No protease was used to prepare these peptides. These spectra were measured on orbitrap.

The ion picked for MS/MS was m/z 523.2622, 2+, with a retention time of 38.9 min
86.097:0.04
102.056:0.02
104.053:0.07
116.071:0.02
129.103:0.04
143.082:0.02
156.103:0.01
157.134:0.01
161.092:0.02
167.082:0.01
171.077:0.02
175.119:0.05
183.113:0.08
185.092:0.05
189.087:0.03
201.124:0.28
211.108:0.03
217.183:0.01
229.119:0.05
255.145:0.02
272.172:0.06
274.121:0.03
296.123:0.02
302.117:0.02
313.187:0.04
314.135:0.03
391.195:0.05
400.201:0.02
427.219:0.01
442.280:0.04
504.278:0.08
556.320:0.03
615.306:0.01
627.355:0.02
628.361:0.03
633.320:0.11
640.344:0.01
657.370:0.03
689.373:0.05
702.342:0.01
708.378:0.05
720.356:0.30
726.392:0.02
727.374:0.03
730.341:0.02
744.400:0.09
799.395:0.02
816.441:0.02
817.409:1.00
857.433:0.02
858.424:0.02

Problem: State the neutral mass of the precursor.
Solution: 1044.510 Da, calculated as (m/z − 1.00728) × 2.

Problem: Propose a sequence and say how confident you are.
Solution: EVPSELSER
P(correct): 99%

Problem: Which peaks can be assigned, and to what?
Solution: 175.119 (y1); 391.195 (y3); 504.278 (y4); 633.320 (y5); 720.356 (y6); 817.409 (y7); 229.119 (b2); 615.306 (y5-H2O); 702.342 (y6-H2O); 799.395 (y7-H2O); 400.201 (y7-H2O(2+)); 211.108 (b2-H2O); 102.056 (a1); 201.124 (a2); 167.082 (internal-PS-H2O); 185.092 (internal-PS); 296.123 (internal-PSE-H2O); 314.135 (internal-PSE); 427.219 (internal-PSEL); 86.097 (immonium L/I)

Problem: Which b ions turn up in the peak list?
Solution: b2.

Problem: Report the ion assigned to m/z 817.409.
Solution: The m/z 817.409 peak is y7, meaning the last 7 residues (PSELSER), charge 1+.